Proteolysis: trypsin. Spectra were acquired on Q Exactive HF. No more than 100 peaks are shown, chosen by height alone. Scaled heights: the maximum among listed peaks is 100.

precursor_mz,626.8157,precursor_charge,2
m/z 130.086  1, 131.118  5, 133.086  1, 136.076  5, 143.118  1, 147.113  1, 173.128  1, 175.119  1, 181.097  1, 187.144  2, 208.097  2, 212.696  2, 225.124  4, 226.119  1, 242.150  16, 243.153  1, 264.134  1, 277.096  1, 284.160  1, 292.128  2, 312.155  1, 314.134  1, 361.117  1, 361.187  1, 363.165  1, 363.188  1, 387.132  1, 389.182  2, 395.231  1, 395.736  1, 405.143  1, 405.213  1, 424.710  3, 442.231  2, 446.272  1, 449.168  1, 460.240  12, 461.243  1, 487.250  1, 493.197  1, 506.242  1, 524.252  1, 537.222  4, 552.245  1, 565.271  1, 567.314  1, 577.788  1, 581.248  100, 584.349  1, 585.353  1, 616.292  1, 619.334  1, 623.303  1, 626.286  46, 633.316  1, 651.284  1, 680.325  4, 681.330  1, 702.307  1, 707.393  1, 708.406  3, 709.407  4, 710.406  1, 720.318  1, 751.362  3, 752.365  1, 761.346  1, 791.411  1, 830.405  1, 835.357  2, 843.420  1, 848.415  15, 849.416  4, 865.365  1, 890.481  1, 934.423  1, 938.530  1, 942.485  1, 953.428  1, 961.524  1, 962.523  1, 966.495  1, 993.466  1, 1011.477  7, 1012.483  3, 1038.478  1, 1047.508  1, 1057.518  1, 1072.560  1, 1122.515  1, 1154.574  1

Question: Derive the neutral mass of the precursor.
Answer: Applying (m/z − 1.00728) × 2 yields 1251.617 Da.

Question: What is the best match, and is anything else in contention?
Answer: LQYPAGYPSEK, almost certain

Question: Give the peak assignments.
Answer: 130.09 is y1-NH3 | 136.08 is imm(Y) | 147.11 is y1 | 225.12 is b2-NH3 | 226.12 is internal PAG | 242.15 is b2 | 243.15 is b2 isotope | 292.13 is internal AGY | 312.16 is y5²⁺ | 314.13 is internal PSE | 363.19 is y3 | 389.18 is internal QYP | 405.21 is b3 | 424.71 is y8²⁺ | 442.23 is y4-H2O | 460.24 is y4 | 461.24 is y4 isotope | 506.24 is y9²⁺ | 623.30 is y5 | 680.33 is y6 | 681.33 is y6 isotope | 751.36 is y7 | 752.37 is y7 isotope | 830.41 is y8-H2O | 848.42 is y8 | 849.42 is y8 isotope | 993.47 is y9-H2O | 1011.48 is y9 | 1012.48 is y9 isotope | 1122.52 is y10-NH3

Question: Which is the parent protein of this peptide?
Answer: E3 ubiquitin-protein ligase UHRF2 (Uhrf2, Q7TMI3), residues 636 to 646.

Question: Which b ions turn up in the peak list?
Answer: b2 and b3.

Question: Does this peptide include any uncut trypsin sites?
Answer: None were missed.

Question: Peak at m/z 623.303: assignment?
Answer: That peak, m/z 623.303, is y5: the last 5 residues (YPSEK), charge 1+.